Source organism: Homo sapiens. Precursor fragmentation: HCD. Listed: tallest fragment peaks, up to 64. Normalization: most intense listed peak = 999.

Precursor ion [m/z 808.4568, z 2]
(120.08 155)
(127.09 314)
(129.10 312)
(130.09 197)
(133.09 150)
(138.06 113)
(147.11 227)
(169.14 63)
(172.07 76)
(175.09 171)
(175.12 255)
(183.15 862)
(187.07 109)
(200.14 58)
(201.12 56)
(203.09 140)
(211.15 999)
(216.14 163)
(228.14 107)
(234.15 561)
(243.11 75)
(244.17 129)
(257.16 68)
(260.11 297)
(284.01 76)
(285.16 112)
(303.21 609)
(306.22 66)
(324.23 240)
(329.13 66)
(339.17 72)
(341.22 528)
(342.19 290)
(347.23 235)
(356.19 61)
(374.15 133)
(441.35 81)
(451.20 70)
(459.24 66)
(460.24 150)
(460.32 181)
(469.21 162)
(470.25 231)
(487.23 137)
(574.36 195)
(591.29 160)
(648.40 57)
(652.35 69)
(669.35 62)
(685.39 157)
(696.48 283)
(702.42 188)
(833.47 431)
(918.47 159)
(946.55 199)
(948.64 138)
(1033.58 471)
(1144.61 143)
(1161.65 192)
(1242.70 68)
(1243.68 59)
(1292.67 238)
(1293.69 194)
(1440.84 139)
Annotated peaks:
- 147.11: y(1)
- 234.15: y(2)
- 347.23: y(3)
- 460.32: y(4)
- 574.36: y(5)
- 702.42: y(6)
- 833.47: y(7)
- 946.55: y(8)
- 1033.58: y(9)
- 1161.65: y(10)
- 211.15: b(2)
- 324.23: b(3)
- 129.10: y(1)-H2O
- 130.09: y(1)-NH3
- 216.14: y(2)-H2O
- 685.39: y(6)-NH3
- 1144.61: y(10)-NH3
- 306.22: b(3)-H2O
- 183.15: a(2)
- 200.14: int. NL-CO
- 201.12: int. SI
- 228.14: int. NL
- 243.11: int. QN
- 260.11: int. MQ
- 341.22: int. NLL
- 342.19: int. PIM
- 356.19: int. QNL
- 374.15: int. MQN
Suggested sequence: LPIMQSIMQNLLSK, 99%
Elemental formula: C71H126N18O20S2
Calculated mass: 1614.8837 Da
Matched intensity: 59%
Precursor neutral mass: 1614.899 Da
Residues the ladder does not order: L1-P2